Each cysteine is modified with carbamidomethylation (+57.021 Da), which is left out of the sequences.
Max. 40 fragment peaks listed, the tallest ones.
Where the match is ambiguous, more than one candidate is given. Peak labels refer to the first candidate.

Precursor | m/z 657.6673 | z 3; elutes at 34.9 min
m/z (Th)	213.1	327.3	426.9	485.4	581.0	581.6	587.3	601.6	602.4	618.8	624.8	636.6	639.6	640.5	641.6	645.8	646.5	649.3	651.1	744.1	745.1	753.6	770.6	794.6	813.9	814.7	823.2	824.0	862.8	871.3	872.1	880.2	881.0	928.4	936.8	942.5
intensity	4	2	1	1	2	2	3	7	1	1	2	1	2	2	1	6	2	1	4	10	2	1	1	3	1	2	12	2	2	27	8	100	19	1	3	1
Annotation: 880.2 y15++, 871.3 y15-H2O++ or y15-NH3++, 823.2 y14++, 744.1 y12++, 601.6 y10++, 213.1 b2, 651.1 y11++, 794.6 y13++, 587.3 y15+++, 936.8 y16++
Possible identities:
1) VINGTWVGYEFPGYRGR: confident
Modifications: none
Chemical formula: C92H131N25O24
Theoretical neutral mass: 1969.9799 Da
Error: +0.1 ppm
Bond coverage: 7 of 16
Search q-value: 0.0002
Taxon: Mus musculus
Measured neutral mass: 1969.980 Da

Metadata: Sample origin: Mus musculus. Retinas lysed in 8 M urea/ammonium bicarbonate, reduced, alkylated, trypsin digested, C18 desalted; nanoLC (BioZen Peptide XB-C18) with positive ESI on LTQ Orbitrap Velos Pro, data-dependent CID MS/MS, label-free quantification. Cleaved with trypsin. Acquired on LTQ Orbitrap Velos. Fragment tolerance: 0.5 m/z.